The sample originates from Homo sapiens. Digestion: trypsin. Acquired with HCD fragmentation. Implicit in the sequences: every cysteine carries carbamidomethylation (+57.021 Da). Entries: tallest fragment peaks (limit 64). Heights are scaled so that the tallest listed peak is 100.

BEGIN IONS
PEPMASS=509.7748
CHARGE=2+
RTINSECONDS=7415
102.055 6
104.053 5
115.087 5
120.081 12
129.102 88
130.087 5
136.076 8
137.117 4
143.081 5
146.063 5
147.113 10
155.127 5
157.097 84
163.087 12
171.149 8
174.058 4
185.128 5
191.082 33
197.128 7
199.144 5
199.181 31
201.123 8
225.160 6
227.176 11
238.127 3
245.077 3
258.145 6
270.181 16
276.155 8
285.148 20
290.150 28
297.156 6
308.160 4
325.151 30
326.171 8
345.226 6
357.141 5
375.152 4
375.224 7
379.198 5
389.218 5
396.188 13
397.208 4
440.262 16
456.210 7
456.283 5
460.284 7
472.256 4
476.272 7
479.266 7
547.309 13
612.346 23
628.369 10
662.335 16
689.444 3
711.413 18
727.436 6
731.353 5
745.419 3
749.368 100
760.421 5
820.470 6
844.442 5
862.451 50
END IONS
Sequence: (+43.01)-LLSDATVEK, 99%
Formula: C43H75N11O17
Assignments:
147.113	y1
276.155	y2
375.224	y3
476.272	y4
547.309	y5
662.335	y6
749.368	y7
862.451	y8
157.097	b1
270.181	b2
130.087	y1-NH3
258.145	y2-H2O
731.353	y7-H2O
844.442	y8-H2O
129.102	a1
201.123	internal LS
375.152	internal SDAT
102.055	imm E